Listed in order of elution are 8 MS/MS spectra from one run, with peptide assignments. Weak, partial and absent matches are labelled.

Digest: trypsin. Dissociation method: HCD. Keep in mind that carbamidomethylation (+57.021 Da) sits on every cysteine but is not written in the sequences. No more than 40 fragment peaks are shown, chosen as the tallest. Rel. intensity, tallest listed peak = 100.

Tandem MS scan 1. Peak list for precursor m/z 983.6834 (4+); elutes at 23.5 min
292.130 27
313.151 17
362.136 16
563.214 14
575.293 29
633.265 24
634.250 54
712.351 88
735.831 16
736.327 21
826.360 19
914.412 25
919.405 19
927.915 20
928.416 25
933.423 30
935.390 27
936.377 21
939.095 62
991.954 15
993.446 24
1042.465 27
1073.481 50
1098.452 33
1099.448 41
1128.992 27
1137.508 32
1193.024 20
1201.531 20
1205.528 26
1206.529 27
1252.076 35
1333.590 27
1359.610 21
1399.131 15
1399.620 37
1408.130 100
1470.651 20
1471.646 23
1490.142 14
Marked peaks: 575.293 y5; 712.351 y6; 914.412 y8; 1042.465 y9; 1205.528 y10; 1333.590 y11; 1470.651 y12; 735.831 y12++; 927.915 y15++; 991.954 y16++; 1073.481 y17++; 1137.508 y18++; 1201.531 y19++; 1252.076 y20++; 1359.610 y22++; 1408.130 y23++; 939.095 y23+++; 993.446 y24+++; 292.130 b2; 919.405 y15-NH3++; 1128.992 y18-NH3++; 1193.024 y19-NH3++; 1399.131 y23-H2O++; 1399.620 y23-NH3++; 362.136 b3-NH3; 563.214 b5-NH3; 633.265 b6-H2O; 634.250 b6-NH3; 935.390 b9-H2O; 936.377 b9-NH3; 1098.452 b10-H2O; 1099.448 b10-NH3; 313.151 int PSQ; 736.327 y12++ 13C; 928.416 y15++ 13C; 1206.529 y10 13C; 1471.646 y12 13C
Sequences that fit:
1. QYSSNATSNYPSQTQQYQQQQHQYQSDHSNAQR as its M+1 isotope	firm
Stretches of unproven order: Q1-Y2, S3-N9, S12-Q13, S26-D27, S29-R33

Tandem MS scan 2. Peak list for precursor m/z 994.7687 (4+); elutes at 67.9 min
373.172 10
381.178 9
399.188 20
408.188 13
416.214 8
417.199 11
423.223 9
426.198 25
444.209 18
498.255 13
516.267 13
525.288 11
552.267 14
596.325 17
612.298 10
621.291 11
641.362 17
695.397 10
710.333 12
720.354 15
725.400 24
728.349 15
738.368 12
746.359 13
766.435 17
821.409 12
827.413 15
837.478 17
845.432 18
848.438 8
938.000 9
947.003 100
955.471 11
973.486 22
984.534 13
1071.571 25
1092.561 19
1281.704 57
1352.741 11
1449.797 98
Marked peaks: 525.288 y5; 596.325 y6; 695.397 y7; 766.435 y8; 837.478 y9; 984.534 y10; 1071.571 y11; 1281.704 y13; 641.362 y13++; 1352.741 y14; 1449.797 y15; 725.400 y15++; 947.003 y20++; 417.199 b4; 516.267 b5; 746.359 b7; 845.432 b8; 973.486 b9; 938.000 y20-H2O++; 399.188 b4-H2O; 498.255 b5-H2O; 728.349 b7-H2O; 827.413 b8-H2O; 955.471 b9-H2O; 373.172 int PTSS; 423.223 int PPVE; 444.209 int PTSSA; 552.267 int PPVEE
Sequences that fit:
1. VDTTVTEVQPPVEESVTATVPTSSAPAPISFAAVAAAAHR as its M+1 isotope	good
Stretches of unproven order: V1-T4, T6-E7, P10-V20, P21-A25, P28-I29, A36-R40

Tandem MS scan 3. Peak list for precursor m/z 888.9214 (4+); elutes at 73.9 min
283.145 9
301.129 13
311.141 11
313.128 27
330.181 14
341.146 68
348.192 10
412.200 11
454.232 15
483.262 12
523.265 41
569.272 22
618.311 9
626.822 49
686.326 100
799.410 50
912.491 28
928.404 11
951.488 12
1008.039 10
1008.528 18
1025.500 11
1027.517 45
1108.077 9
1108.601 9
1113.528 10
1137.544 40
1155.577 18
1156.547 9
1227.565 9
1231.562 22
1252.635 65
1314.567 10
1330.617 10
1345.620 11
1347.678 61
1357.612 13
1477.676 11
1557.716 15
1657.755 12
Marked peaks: 523.265 y4; 686.326 y5; 799.410 y6; 912.491 y7; 1027.517 y8; 1155.577 y9; 1252.635 y10; 626.822 y10++; 348.192 b3; 618.311 y10-NH3++; 330.181 b3-H2O; 283.145 int FY-CO; 311.141 int FY; 341.146 int PQD; 454.232 int PQDL
Sequences that fit:
1. ISFYMTSFGEEGNHVGSAAALEPQDLIYGQYR as its M+2 isotope	tentative
2. ISFYMTSFGEEGN(deam)HVGSAAALEPQDLIYGQYR as its M+1 isotope	speculative

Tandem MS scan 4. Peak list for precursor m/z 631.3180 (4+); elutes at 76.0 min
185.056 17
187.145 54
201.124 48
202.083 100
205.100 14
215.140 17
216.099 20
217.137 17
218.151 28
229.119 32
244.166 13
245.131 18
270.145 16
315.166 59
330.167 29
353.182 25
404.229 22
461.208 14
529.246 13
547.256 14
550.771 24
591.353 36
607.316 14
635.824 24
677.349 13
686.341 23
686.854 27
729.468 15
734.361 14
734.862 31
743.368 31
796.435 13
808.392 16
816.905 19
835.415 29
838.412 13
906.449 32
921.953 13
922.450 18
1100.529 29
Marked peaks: 218.151 y2; 404.229 y3; 734.361 y6; 835.415 y7; 906.449 y8; 1100.529 y10; 550.771 y10++; 607.316 y11++; 635.824 y12++; 686.341 y13++; 743.368 y14++; 816.905 y15++; 202.083 b2; 315.166 b3; 547.256 b5; 201.124 y2-NH3; 677.349 y13-H2O++; 734.862 y14-NH3++; 808.392 y15-NH3++; 921.953 y17-H2O++; 922.450 y17-NH3++; 185.056 b2-NH3; 529.246 b5-H2O; 187.145 int TI-CO; 215.140 int TI; 216.099 int NT; 217.137 int LM-CO; 229.119 int ID; 245.131 int LM; 330.167 int TID; 461.208 int MTID
Sequences that fit:
1. SNLMTIDLFNTGIGHATQMAWAK as its M+2 isotope	firm
Stretches of unproven order: S1-N2, M4-T5, I6-L8, G14-H15, Q18-A20, A22-K23

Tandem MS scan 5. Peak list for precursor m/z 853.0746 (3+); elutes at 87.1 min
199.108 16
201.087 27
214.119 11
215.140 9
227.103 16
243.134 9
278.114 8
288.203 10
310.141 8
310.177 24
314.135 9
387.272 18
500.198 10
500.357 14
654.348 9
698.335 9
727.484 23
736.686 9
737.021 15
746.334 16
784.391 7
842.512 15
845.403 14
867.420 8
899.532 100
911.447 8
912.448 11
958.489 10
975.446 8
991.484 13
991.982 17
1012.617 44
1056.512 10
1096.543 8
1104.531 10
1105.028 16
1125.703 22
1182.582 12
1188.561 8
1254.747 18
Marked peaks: 310.177 y2; 746.334 y6; 845.403 y7; 958.489 y8; 1182.582 y10; 912.448 y17++; 991.484 y19++; 1104.531 y21++; 736.686 y21+++; 201.087 b2; 314.135 int PES; 500.198 int PESAD; 737.021 y21+++ 13C; 991.982 y19++ 13C; 1105.028 y21++ 13C
Sequences that fit:
1. AEFPESADAAGDVLSHLVSSFDYK as its M+2 isotope	good
Stretches of unproven order: A1-E2, P4-E5, S6-A7, D8-L14, S15-H16, S19-D22, Y23-K24

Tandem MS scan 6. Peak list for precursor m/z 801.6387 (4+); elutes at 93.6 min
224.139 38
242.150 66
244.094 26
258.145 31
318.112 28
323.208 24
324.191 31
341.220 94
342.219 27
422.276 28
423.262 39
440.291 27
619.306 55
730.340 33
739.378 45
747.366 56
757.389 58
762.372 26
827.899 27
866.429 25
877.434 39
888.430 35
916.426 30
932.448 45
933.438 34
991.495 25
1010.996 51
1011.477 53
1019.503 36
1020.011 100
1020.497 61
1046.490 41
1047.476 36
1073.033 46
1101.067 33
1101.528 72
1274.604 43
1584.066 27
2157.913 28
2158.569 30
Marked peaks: 619.306 y5; 747.366 y6; 932.448 y8; 1047.476 y9; 1274.604 y11; 991.495 y17++; 1020.011 y18++; 1101.528 y19++; 242.150 b2; 341.220 b3; 440.291 b4; 757.389 b7; 888.430 b8; 258.145 y2-NH3; 730.340 y6-NH3; 1010.996 y18-H2O++; 1011.477 y18-NH3++; 224.139 b2-H2O; 323.208 b3-H2O; 324.191 b3-NH3; 422.276 b4-H2O; 423.262 b4-NH3; 739.378 b7-H2O; 244.094 int EN; 318.112 int MGE
Sequences that fit:
1. QLVVMGEMNYGENTIHININ(deam)GQQSQEQK	fair
2. QLVVMGEMNYGENTIHIN(deam)INGQQSQEQK	speculative

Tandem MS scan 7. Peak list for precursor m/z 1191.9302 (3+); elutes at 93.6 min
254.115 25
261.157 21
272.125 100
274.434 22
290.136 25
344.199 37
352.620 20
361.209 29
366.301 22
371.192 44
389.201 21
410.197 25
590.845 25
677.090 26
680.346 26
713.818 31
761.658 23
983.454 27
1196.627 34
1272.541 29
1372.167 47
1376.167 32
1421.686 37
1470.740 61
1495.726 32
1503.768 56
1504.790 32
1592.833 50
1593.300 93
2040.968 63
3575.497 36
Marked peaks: 1470.740 y13; 1372.167 y24++; 1421.686 y25++; 1593.300 y28++; 290.136 b3; 389.201 b4; 272.125 b3-H2O; 371.192 b4-H2O; 361.209 a4; 344.199 int PVF
Sequences that fit:
1. TSTVPVFVEDLN(deam)EQTLDDVPDKVEDIVAEVEK	speculative
2. TSTVPVFVEDLNEQ(deam)TLDDVPDKVEDIVAEVEK	speculative

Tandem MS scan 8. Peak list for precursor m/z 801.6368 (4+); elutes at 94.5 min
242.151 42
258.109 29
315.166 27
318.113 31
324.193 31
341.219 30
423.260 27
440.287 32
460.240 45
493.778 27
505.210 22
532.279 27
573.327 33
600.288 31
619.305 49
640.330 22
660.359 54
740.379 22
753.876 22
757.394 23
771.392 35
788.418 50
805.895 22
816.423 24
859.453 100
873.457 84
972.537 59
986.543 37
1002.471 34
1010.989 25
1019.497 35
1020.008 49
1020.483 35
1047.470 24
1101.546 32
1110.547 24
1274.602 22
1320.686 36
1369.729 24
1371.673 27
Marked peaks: 532.279 y4; 619.305 y5; 1047.470 y9; 1274.602 y11; 1020.008 y18++; 1101.546 y19++; 242.151 b2; 341.219 b3; 440.287 b4; 757.394 b7; 1002.471 b9; 753.876 y13-H2O++; 1010.989 y18-H2O++; 324.193 b3-NH3; 423.260 b4-NH3; 740.379 b7-NH3; 318.113 int MGE
Sequences that fit:
1. QLVVMGEMNYGENTIHININ(deam)GQQSQEQK	fair
2. QLVVMGEMNYGENTIHININGQ(deam)QSQEQK	speculative